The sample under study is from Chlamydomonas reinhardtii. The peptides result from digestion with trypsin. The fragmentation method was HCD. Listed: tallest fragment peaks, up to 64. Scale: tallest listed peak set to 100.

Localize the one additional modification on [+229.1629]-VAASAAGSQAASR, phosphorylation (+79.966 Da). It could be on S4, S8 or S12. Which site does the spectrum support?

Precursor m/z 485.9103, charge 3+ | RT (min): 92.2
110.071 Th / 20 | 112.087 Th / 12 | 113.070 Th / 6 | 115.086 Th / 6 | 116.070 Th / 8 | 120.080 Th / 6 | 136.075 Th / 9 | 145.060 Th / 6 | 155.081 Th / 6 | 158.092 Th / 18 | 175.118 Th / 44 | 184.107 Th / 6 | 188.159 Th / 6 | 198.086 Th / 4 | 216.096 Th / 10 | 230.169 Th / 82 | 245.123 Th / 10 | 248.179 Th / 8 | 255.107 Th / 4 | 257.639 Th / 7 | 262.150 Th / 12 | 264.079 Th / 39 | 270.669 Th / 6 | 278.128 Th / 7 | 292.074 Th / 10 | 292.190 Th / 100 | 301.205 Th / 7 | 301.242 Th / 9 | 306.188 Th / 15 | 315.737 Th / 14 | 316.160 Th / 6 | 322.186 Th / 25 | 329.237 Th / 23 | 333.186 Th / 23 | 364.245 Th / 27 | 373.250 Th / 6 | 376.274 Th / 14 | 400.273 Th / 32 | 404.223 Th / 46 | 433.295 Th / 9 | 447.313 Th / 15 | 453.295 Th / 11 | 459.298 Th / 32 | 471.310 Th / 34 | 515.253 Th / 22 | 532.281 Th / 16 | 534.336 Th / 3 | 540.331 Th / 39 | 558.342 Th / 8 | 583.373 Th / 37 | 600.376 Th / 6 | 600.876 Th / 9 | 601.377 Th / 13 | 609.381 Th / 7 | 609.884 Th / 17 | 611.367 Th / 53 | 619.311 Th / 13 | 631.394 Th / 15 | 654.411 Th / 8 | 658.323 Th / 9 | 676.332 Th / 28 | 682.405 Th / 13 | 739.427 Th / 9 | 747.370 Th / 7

The site is S4: [+229.1629]-VAAS[+79.9663]AAGSQAASR. The modification must be on S4, not on S8, to fit y6 at 619.311, y7 at 676.332 and y8 at 747.370. The ion evidence from y3 at 333.186, y4 at 404.223 and y7 at 676.332 matches a modified S4 and not a modification on S12.

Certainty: 0.99
Explained peaks:
y1: 175.118
y2: 262.150
y3: 333.186
y4: 404.223
y5: 532.281
y6: 619.311
y7: 676.332
y8: 747.370
b1: 329.237
b2: 400.273
b3: 471.310
y1-NH3: 158.092
y2-NH3: 245.123
y3-NH3: 316.160
y5-NH3: 515.253
y5-H2O++: 257.639
y7-H2O: 658.323
b3-H2O: 453.295
b4-H3PO4: 540.331
b5-H3PO4: 611.367
b6-H3PO4: 682.405
b7-H3PO4: 739.427
a1: 301.242
internal-GS: 145.060
internal-SQ-H2O: 198.086
internal-SQ: 216.096
imm(R-NH3): 112.087
whole tag: 230.169